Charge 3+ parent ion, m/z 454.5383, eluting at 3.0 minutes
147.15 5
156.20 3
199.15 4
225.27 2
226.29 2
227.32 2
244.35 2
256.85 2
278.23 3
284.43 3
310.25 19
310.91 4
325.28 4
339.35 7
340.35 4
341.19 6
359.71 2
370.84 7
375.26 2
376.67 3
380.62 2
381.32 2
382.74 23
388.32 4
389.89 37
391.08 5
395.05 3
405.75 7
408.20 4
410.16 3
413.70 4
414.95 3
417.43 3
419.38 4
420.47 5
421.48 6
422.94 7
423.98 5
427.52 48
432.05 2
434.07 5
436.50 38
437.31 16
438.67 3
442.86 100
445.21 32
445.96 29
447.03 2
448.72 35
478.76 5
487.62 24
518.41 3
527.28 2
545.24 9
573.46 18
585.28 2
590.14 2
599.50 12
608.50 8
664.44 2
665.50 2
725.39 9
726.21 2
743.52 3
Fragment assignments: y1 (147.15), y5^2 (310.25), y10^3 (382.74), precursor-H2O^3 (448.72), y9^2 (545.24), y10^2 (573.46), b11-H2O^2 (599.50), b7-H2O (725.39), b7-H2O iso1 (726.21)
Best match: ESGDKPETM[+15.9949]SHK (0.99)
Matched intensity: 21%
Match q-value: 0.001
Residues the ladder does not order: E1-S2, D4-E7, T8-H11

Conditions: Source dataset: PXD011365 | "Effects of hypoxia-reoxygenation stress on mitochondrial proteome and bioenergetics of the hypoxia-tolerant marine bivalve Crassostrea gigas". The specimen is from Magallana gigas. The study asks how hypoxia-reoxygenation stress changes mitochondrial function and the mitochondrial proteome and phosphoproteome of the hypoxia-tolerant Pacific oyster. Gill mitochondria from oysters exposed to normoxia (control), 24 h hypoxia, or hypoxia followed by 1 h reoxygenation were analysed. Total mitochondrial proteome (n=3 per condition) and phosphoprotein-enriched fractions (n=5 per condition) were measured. Proteolysis was carried out with trypsin. Frag. method: CID. Expect fragment mass errors of up to 0.5 m/z.